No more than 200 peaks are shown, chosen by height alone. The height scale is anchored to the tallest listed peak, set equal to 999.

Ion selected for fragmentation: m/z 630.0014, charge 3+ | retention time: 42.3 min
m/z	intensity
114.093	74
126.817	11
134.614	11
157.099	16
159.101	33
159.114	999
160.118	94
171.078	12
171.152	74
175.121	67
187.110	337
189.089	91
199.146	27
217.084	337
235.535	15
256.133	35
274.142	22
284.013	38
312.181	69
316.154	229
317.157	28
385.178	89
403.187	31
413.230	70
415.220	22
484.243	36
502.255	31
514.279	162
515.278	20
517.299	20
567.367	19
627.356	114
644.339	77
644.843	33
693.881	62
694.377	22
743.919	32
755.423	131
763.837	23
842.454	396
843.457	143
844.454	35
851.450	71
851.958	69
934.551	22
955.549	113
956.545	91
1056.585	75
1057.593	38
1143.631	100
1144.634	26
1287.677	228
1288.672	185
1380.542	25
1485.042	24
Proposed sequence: SVSEVVGSSTLSQLTTHR
Estimated probability: 99%
Theoretical neutral mass: 1886.9698 Da | Mass error: +6.7 ppm | Matched intensity: 93% | Bonds covered: 15 of 17 | Species: Homo sapiens | Residues whose order the peaks leave open: S1-V2, G7-S8
Fragment ions: 157.099 [int(VG)]; 159.114 [a2]; 160.118 [a2 13C]; 171.078 [int(ST-H2O)]; 171.152 [int(VV-CO)]; 175.121 [y1]; 187.110 [b2]; 189.089 [int(ST)]; 199.146 [int(VV)]; 217.084 [int(SE)]; 256.133 [b3-H2O]; 274.142 [b3]; 312.181 [y2]; 316.154 [int(VSE)]; 317.157 [int(VSE) 13C]; 385.178 [b4-H2O]; 403.187 [b4]; 413.230 [y3]; 415.220 [int(VSEV)]; 484.243 [b5-H2O]; 502.255 [b5]; 514.279 [y4]; 515.278 [y4 13C]; 627.356 [y5]; 644.339 [y12^2]; 644.843 [y12^2 13C]; 693.881 [y13^2]; 694.377 [y13^2 13C]; 755.423 [y6]; 842.454 [y7]; 843.457 [y7 13C]; 844.454 [y7 13C2]; 851.450 [y16^2]; 851.958 [y16^2 13C]; 955.549 [y8]; 956.545 [y8 13C]; 1056.585 [y9]; 1057.593 [y9 13C]; 1143.631 [y10]; 1144.634 [y10 13C]; 1287.677 [y12]; 1288.672 [y12 13C]

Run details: Source species: Homo sapiens. Fragmentation by HCD.